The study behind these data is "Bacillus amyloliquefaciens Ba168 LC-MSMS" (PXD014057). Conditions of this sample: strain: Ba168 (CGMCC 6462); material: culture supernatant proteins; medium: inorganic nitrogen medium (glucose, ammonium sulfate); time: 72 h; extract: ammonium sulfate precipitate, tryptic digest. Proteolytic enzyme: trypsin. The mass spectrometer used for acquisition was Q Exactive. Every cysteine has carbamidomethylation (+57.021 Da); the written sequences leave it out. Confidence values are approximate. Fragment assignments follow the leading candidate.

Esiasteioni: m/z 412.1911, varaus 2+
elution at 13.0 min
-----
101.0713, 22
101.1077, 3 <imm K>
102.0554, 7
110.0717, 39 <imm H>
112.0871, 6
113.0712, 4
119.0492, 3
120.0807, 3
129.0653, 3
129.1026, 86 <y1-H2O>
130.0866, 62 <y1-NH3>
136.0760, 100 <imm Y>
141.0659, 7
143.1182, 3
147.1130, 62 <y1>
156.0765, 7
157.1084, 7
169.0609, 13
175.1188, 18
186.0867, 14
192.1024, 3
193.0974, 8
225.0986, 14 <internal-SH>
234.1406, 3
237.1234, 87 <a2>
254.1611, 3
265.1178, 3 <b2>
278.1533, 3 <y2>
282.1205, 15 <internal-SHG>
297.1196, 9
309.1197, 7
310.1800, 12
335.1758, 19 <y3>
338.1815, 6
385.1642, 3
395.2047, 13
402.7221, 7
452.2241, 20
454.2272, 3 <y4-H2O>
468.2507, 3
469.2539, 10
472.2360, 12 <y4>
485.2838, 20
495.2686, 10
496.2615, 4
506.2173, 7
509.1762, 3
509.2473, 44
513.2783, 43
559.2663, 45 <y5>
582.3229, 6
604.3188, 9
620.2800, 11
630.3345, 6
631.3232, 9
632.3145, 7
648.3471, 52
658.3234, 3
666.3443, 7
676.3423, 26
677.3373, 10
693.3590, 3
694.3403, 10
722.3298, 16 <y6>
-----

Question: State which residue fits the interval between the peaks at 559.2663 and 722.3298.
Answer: Observed difference: 163.0635. Matching residue: tyrosine (Y). Residue mass: 163.0633.

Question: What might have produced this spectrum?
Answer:
1) TYSHGMK [99%]

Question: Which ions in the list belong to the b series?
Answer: b2.